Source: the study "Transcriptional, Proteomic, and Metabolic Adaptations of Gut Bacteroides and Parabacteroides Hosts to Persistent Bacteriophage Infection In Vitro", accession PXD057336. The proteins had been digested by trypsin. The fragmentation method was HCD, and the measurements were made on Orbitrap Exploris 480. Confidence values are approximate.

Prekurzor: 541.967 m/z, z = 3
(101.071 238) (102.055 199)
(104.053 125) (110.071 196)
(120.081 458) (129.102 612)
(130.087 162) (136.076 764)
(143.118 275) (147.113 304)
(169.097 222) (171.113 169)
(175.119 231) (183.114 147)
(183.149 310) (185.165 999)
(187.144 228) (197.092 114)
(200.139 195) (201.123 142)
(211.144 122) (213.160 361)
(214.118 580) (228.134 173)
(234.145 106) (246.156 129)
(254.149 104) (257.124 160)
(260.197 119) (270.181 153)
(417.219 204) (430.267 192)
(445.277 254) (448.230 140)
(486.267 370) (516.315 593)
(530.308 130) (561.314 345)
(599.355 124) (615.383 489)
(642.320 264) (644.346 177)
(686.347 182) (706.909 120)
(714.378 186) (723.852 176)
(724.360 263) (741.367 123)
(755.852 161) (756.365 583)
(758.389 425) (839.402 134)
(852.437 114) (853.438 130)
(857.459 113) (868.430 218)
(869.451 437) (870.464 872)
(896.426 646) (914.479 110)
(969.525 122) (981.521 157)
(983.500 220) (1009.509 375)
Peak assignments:
147.113: y_1 +K
260.197: y_2 +I
445.277: y_4 +GQ
516.315: y_5 +A
615.383: y_6 +V
448.230: b_3 +RQY
561.314: b_4 +I
839.402: b_6 +YD
896.426: b_7 +G
1009.509: b_8 +L
129.102: y_1-H2O
130.087: y_1-NH3
868.430: a_7
981.521: a_8
228.134: internal-VAG
257.124: internal-AGQ
270.181: internal-GLV
101.071: Imm-Q
136.076: Imm-Y
Likeliest peptide: RQYIYDGLVAGQIK, confident, 99%
Modified residues: none
Elemental formula: C74H118N20O21
Monoisotopic mass: 1622.8780 Da
Cleavages seen: 9 of 13
Neutral mass: 1622.879 Da
Order taken from the database: R1-Y3, Y5-D6, G11-Q12
Likely also present: ISALQQEVNNLQNR, charge 3, m/z 542.96; its peaks: y_1 175.119, b_2 201.123, y_3 417.219, y_4 530.308, y_5 644.346, y_6 758.389, y_7 857.459